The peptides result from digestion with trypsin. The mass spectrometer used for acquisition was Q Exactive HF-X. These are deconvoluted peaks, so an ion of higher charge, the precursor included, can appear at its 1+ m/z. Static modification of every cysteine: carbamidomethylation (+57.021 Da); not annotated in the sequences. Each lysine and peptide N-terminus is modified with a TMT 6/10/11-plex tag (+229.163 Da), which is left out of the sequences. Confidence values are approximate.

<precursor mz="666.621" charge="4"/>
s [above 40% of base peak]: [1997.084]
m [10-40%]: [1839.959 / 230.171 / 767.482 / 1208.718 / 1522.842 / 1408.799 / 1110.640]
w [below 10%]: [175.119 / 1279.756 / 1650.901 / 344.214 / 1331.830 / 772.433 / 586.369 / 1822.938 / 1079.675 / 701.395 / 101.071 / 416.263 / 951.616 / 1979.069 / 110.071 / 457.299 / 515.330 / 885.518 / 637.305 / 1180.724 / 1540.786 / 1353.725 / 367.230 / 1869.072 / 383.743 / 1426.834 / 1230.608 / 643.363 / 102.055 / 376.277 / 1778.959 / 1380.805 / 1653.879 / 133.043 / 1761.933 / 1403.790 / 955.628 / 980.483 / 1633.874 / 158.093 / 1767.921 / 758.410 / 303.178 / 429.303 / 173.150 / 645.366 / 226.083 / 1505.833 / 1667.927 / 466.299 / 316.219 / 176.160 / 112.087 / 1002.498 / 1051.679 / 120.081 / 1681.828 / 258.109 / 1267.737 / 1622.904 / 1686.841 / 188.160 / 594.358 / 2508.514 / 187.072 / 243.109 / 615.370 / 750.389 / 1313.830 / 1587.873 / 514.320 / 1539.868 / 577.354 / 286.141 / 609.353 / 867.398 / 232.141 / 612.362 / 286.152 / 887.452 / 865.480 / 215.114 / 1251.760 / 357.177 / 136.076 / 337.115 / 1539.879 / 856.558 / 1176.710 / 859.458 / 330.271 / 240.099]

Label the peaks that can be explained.
175.119	y1
232.141	y2
303.178	y3
416.263	y4
515.330	y5
586.369	y6
701.395	y7
772.433	y8
885.518	y9
367.230	b1
466.299	b2
594.358	b3
951.616	b4
1079.675	b5
1208.718	b6
1279.756	b7
1408.799	b8
1522.842	b9
1650.901	b10
1778.959	b11
158.093	y1-NH3
215.114	y2-NH3
286.152	y3-NH3
1633.874	b10-NH3
1761.933	b11-NH3
1051.679	a5
1180.724	a6
1251.760	a7
1380.805	a8
1622.904	a10
258.109	ADA internal
286.141	DAV internal
357.177	ADAV internal
615.370	KQE internal
101.071	Q immonium
102.055	E immonium
110.071	H immonium
112.087	R-NH3 immonium
230.171	whole tag

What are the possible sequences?
- HVQKQEAENQQLADAVLAGR	high

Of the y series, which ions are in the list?
y1, y2, y3, y4, y5, y6, y7, y8 and y9.

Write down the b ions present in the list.
b1, b2, b3, b4, b5, b6, b7, b8, b9, b10 and b11.

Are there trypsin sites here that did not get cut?
Cleavage did not occur after K4; the total is 1.

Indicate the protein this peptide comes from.
Polyamine-modulated factor 1 (PMF1, Q6P1K2), residues 151 to 170.